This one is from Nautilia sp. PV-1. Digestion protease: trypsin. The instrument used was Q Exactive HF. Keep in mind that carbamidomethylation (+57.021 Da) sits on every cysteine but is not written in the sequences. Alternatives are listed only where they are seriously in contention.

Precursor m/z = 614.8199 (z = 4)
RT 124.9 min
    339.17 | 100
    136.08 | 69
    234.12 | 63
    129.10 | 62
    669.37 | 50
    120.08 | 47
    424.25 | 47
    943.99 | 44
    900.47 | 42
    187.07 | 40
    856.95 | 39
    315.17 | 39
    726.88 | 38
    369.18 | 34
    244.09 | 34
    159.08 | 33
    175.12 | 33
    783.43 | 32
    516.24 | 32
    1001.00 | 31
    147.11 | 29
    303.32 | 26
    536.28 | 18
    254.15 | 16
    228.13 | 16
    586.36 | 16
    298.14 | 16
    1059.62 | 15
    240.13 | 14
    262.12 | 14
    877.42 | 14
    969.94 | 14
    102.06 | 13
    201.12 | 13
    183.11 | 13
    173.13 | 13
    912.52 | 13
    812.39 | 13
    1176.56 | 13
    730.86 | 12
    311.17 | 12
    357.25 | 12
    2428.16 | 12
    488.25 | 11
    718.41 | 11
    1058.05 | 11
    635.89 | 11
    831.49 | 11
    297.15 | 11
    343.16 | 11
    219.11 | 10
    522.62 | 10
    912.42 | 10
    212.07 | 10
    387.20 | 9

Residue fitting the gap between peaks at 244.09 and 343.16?
The interval measures 99.07 and matches valine (V), residue mass 99.07.

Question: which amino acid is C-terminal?
R, arginine.

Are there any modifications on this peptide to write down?
No modifications to list.

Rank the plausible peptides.
GEGVLNSSFLDFRPATTKPYTR
Assignment confidence: very high

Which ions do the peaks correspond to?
[(175.12, "y1+"), (536.28, "y4+"), (669.37, "y11++"), (726.88, "y12++"), (783.43, "y13++"), (522.62, "y13+++"), (856.95, "y14++"), (900.47, "y15++"), (943.99, "y16++"), (1001.00, "y17++"), (187.07, "b2+"), (244.09, "b3+"), (343.16, "b4+"), (159.08, "a2+"), (315.17, "a4+"), (228.13, "internal LN"), (102.06, "E immonium"), (120.08, "F immonium"), (136.08, "Y immonium")]

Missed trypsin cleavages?
No, none.

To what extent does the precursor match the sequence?
Referenced to the computed m/z of 614.8197, the error is +0.4 ppm.